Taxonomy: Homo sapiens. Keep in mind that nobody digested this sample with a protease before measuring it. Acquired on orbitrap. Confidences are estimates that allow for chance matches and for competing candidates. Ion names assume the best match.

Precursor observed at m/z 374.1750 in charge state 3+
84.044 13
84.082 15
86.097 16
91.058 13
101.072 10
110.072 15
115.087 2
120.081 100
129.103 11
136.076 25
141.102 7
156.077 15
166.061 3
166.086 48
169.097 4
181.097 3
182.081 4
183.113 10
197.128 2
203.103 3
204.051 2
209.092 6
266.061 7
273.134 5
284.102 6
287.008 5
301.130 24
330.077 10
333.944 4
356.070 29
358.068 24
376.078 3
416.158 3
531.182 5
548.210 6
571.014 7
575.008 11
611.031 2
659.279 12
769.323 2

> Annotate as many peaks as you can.
166.086: y(1), 301.130: b(2), 416.158: b(3), 531.182: b(4), 659.279: b(5), 769.323: b(6)-H2O, 273.134: a(2), 141.102: internal PA-CO, 169.097: internal PA, 84.044: immonium Q-NH3, 84.082: immonium K-NH3, 101.072: immonium Q, 110.072: immonium H, 120.081: immonium F, 136.076: immonium Y

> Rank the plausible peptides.
YHDDKQPAF (very high, 99%)

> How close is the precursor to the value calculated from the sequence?
Since the calculated m/z is 374.1735, the error works out to +4.1 ppm.

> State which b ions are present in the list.
b2, b3, b4 and b5.